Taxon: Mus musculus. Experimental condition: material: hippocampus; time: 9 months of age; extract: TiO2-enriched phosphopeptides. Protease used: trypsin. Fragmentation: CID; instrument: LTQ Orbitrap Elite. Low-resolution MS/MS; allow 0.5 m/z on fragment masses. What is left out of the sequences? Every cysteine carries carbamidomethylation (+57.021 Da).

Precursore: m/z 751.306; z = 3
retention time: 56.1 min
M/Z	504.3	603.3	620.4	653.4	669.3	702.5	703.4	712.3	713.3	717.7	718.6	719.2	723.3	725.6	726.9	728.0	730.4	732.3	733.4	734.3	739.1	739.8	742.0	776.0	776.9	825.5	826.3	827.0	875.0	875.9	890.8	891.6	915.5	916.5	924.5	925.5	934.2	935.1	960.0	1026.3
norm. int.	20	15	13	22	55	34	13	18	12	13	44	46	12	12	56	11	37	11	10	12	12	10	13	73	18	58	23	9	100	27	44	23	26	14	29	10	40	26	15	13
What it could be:
  FGEAVVVGRPGS[Phospho]GDGDSDQS[Phospho]R, 0.50
  FGEAVVVGRPGS[Phospho]GDGDS[Phospho]DQSR, 0.30
  FGEAVVVGRPGSGDGDS[Phospho]DQS[Phospho]R, 0.20
Source protein: Voltage-dependent R-type calcium channel subunit alpha-1E (Cacna1e, Q61290)
Residues: 4-24
Taxon: Mus musculus
Fragment annotation (top candidate): 504.3 = b5; 603.3 = b6; 669.3 = y12^2+; 702.5 = b7 or y20^3+; 718.6 = precursor-H3PO4^3+; 726.9 = y14-H3PO4^2+; 742.0 = b16-H3PO4^2+; 776.0 = y14^2+; 825.5 = y15^2+; 875.0 = y16^2+; 915.5 = b9; 916.5 = b9 isotope; 924.5 = y17^2+; 960.0 = y18^2+